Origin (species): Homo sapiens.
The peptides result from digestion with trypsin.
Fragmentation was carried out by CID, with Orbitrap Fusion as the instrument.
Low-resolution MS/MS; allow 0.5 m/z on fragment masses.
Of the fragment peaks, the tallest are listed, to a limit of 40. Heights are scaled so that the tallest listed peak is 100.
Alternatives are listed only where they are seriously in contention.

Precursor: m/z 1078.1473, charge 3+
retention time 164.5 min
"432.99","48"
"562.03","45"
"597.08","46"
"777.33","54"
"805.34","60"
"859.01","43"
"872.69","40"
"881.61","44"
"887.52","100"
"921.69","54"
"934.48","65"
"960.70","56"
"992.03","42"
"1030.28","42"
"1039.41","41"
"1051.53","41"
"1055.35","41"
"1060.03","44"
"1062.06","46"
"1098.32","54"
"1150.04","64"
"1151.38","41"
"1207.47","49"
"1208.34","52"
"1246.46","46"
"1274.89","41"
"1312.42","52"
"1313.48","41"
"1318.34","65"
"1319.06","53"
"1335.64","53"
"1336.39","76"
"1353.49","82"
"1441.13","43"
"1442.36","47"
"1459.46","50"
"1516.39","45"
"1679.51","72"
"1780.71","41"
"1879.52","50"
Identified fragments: 805.34 (y5); 934.48 (y6); 1353.49 (y9); 777.33 (y11^2); 859.01 (y12^2); 887.52 (y13^2); 960.70 (y14^2); 1246.46 (y19^2); 1274.89 (y20^2); 1318.34 (y21^2); 1442.36 (y23^2); 597.08 (b5); 1312.42 (b12); 1459.46 (b13); 1679.51 (b15); 1780.71 (b16); 1879.52 (b17); 1150.04 (b20^2); 1336.39 (b23^2); 432.99 (b4-NH3 or y2); 1516.39 (b14 or y24^2); 1313.48 (b12 M+1)
First choice: NSM[+15.9949]TFSGPVEDMFGYTVQQYENEEGK[+229.1629]
Conf.: probable, 85%
Other candidates: NSMTFSGP[+15.9949]VEDMFGYTVQQYENEEGK[+229.1629], unlikely, 5%; NSMTFSGPVEDM[+15.9949]FGYTVQQYENEEGK[+229.1629], unlikely, 5%
The doubt is over which residue is modified.
Chemical formula: C137[13C]4H207N32[15N]O50S2
Precursor mass error: -0.5 ppm
Bond coverage: 13 of 25